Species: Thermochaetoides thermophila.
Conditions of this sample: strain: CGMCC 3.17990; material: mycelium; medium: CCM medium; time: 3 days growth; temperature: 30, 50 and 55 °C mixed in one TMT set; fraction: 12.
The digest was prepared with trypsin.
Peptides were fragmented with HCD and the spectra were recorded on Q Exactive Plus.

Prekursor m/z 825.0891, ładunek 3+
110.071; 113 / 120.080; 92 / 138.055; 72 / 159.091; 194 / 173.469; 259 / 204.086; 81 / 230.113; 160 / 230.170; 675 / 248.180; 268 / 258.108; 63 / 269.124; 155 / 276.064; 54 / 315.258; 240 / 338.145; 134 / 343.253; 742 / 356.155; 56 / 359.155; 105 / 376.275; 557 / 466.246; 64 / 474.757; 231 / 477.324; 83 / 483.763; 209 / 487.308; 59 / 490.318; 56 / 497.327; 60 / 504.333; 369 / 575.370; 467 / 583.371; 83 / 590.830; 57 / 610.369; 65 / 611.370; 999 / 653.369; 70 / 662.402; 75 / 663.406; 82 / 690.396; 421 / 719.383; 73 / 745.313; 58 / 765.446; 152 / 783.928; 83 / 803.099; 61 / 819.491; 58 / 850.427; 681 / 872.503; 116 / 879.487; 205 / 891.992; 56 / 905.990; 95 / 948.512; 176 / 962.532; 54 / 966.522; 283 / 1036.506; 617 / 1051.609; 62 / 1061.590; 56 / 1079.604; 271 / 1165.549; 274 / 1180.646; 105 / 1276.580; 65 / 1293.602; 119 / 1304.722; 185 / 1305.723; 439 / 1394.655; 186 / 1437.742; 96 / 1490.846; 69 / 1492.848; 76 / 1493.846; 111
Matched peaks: y1 +K(tmt) 376.275 | y2 +Q 504.333 | y3 +A 575.370 | y4 +D 690.396 | y5 +C(cam) 850.427 | y6 +W 1036.506 | y7 +E 1165.549 | y8 +Q 1293.602 | y9 +T 1394.655 | b1 +(tmt)-I 343.253 | b3 +PG 497.327 | b4 +N 611.370 | b6 +PG 765.446 | b7 +N 879.487 | b8 +S 966.522 | b9 +I 1079.604 | b10 +T 1180.646 | b12 +QE 1437.742 | y2-NH3 487.308 | y8-NH3 1276.580 | b8-H2O 948.512 | b9-H2O 1061.590 | a1 315.258 | a4 583.371 | a9 1051.609 | int. TQ 230.113 | int. QE 258.108 | int. PGN 269.124 | int. C(cam)D 276.064 | int. PGNS 356.155 | int. TQE 359.155 | immonium W 159.091 | intact tag 230.170
Possible identities:
1. (tmt)-IPGNPGNSITQEWC(cam)DAQK(tmt), high
Molecular formula: C101[13C]8H171N27[15N]2O34S; Theoretical neutral mass: 2472.2473 Da; Error: -0.7 ppm; Explained intensity: 71%; Cleavages seen: 15 of 17; Organism: Chaetomium thermophilum; Precursor neutral mass: 2472.245 Da